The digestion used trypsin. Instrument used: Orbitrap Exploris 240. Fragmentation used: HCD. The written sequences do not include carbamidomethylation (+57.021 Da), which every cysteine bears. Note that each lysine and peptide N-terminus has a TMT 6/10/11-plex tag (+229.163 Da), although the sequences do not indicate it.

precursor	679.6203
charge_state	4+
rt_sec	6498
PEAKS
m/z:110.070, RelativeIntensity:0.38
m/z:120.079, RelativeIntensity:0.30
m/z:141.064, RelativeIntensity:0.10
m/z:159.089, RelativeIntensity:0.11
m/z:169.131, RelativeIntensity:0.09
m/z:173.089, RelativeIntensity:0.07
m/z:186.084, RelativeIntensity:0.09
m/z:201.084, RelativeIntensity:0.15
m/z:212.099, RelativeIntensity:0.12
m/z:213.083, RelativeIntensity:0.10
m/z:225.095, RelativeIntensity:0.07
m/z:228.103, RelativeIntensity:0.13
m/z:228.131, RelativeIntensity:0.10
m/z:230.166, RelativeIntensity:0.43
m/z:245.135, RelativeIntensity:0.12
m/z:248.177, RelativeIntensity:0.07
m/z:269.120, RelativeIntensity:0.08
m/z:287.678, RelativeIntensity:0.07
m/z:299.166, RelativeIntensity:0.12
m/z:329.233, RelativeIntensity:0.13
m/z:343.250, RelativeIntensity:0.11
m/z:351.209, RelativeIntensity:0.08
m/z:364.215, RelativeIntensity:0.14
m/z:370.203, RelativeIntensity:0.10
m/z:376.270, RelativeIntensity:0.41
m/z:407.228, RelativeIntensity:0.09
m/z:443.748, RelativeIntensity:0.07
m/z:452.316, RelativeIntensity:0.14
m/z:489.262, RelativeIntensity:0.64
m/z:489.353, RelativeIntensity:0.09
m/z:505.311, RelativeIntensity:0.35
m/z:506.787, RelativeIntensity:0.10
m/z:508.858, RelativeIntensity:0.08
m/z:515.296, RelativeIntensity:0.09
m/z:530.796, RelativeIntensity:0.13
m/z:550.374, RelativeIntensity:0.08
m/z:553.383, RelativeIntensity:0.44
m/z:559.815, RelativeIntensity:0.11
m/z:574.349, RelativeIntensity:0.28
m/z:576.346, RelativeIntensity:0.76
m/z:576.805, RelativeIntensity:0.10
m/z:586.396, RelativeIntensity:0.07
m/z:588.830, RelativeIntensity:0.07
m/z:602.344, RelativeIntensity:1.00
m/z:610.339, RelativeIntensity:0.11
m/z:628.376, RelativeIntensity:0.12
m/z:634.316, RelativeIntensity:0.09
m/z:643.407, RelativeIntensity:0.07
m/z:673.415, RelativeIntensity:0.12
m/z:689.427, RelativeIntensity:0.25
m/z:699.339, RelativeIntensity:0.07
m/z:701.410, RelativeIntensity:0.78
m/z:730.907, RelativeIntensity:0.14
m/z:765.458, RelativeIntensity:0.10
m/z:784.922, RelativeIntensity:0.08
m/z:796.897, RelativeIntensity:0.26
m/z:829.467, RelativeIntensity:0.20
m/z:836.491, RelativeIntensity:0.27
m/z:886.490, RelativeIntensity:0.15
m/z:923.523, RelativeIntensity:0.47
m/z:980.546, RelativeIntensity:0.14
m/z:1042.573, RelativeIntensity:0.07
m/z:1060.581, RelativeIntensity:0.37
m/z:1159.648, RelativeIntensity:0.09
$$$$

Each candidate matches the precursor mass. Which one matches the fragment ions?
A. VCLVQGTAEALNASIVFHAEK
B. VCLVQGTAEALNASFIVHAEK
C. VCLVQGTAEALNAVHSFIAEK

Answer: C

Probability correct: 0.99
Assignments:
m/z 110.070: immonium H
m/z 120.079: immonium F
m/z 173.089: internal TA
m/z 186.084: internal QG
m/z 201.084: internal AE
m/z 225.095: internal HS
m/z 228.131: internal VQ
m/z 230.166: whole tag
m/z 299.166: internal ALN
m/z 329.233: b1
m/z 370.203: internal ALNA
m/z 376.270: y1
m/z 489.262: b2
m/z 505.311: y2
m/z 530.796: y7^2+
m/z 574.349: a3
m/z 576.346: y3
m/z 602.344: b3
m/z 673.415: a4
m/z 689.427: y4
m/z 701.410: b4
m/z 829.467: b5
m/z 836.491: y5
m/z 886.490: b6
m/z 923.523: y6
m/z 1042.573: y7-18
m/z 1060.581: y7
m/z 1159.648: y8